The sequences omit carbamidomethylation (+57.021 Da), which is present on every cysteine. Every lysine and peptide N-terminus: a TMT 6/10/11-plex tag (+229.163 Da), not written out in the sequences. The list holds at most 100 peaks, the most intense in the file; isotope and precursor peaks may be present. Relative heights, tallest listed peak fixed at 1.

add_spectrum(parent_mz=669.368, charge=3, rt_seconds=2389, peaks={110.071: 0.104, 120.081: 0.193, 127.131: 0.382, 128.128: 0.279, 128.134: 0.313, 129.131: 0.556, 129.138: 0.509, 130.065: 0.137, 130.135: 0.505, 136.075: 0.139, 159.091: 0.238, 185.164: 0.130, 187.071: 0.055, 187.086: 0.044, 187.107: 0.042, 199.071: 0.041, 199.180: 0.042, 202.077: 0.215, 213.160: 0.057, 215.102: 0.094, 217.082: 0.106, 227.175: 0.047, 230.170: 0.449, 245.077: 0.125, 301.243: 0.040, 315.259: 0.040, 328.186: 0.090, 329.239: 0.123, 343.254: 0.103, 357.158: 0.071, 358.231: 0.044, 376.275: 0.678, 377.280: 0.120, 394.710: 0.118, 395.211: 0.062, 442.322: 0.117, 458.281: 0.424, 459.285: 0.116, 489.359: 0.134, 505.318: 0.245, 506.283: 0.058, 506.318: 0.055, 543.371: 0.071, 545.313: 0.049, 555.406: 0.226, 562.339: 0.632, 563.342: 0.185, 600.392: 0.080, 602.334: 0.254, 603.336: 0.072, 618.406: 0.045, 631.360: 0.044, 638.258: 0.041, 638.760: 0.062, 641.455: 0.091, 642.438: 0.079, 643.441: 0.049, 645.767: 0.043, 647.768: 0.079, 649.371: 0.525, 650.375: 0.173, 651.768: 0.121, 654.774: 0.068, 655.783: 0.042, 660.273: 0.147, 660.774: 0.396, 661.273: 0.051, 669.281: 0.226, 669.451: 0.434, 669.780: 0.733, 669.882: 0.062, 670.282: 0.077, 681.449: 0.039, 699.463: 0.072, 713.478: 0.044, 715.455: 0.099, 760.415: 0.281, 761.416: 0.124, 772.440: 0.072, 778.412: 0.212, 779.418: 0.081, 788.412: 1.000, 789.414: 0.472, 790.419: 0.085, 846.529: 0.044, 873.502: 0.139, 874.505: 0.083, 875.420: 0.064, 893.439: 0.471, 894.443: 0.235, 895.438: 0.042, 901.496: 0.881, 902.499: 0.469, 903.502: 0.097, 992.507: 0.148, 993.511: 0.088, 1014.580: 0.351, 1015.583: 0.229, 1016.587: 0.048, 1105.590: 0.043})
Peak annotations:
* 376.275 = y1
* 505.318 = y2
* 562.339 = y3
* 649.371 = y4
* 778.412 = y5
* 893.439 = y6
* 992.507 = y7
* 1105.590 = y8
* 343.254 = b1
* 458.281 = b2
* 545.313 = b3
* 602.334 = b4
* 788.412 = b5
* 901.496 = b6
* 1014.580 = b7
* 631.360 = y4-H2O
* 315.259 = a1
* 760.415 = a5
* 873.502 = a6
* 185.164 = int(LV-CO)
* 187.071 = int(GE)
* 187.107 = int(VD-CO)
* 199.071 = int(ES-H2O)
* 199.180 = int(IL-CO)
* 213.160 = int(LV)
* 215.102 = int(VD)
* 217.082 = int(ES)
* 227.175 = int(IL)
* 245.077 = int(DE)
* 328.186 = int(LVD)
* 159.091 = Imm-W
* 230.170 = whole tag
* 127.131 = reporter ion
* 128.128 = reporter ion
* 128.134 = reporter ion
* 129.131 = reporter ion
* 129.138 = reporter ion
* 130.135 = reporter ion
* 377.280 = y1 13C
* 459.285 = b2 13C
* 506.318 = y2 13C
* 563.342 = y3 13C
* 603.336 = b4 13C
* 650.375 = y4 13C
* 761.416 = a5 13C
* 779.418 = y5 13C
* 789.414 = b5 13C
* 790.419 = b5 13C2
* 874.505 = a6 13C
* 894.443 = y6 13C
* 902.499 = b6 13C
* 903.502 = b6 13C2
* 993.511 = y7 13C
* 1015.583 = b7 13C
* 1016.587 = b7 13C2
Putative peptide: IN[Deamidated]SGWILVDESGEK
Estimated confidence: 99%
Modified residues: deamidation on N2 | Elemental formula: C84[13C]8H146N18[15N]2O29 | Calculated monoisotopic mass: 2005.0774 Da | Share of listed intensity explained: 72% | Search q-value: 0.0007 | Neutral mass: 2005.082 Da

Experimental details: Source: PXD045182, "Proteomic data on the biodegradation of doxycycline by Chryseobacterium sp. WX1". Derived from Chryseobacterium sp. P567. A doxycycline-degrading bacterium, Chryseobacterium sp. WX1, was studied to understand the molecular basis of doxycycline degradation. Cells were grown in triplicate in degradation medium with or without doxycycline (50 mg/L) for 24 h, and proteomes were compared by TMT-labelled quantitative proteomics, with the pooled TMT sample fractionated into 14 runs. Cells lysed in 8 M urea/1% SDS with sonication, BCA quantified, reduced, alkylated, digested; peptides TMT-labelled, pooled, fractionated by high-pH C18 UPLC; fractions analysed on Orbitrap Exploris 480. Digest: trypsin. Acquired on Orbitrap Exploris 480 with HCD.